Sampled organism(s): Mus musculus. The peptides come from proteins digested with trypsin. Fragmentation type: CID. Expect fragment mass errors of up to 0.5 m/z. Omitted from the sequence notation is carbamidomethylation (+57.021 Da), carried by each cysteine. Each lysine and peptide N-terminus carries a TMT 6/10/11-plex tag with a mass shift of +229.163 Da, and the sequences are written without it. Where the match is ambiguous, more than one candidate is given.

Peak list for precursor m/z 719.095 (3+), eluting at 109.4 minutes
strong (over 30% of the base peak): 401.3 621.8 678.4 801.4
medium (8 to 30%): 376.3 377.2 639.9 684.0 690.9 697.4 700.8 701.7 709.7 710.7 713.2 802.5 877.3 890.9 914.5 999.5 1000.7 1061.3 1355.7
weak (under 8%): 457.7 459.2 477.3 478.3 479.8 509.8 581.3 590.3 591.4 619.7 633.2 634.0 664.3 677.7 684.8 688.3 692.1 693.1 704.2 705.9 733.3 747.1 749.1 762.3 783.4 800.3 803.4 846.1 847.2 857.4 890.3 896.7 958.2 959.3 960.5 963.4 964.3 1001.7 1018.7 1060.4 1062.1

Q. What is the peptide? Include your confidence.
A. VNFGDDFLTALKK
Confidence: 99%

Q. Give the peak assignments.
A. y1 376.3, y5 1018.7, y7²⁺ 639.9, y8²⁺ 697.4, y10²⁺ 783.4, y12²⁺ 914.5, b3 590.3, b5 762.3, b6 877.3, b12²⁺ 890.9, prec-H2O³⁺ 713.2, b3 iso1 591.4

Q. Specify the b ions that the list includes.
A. b3, b5, b6 and b12.

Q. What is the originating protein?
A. Tubulin-specific chaperone E (Tbce, Q8CIV8), residues 75 to 87.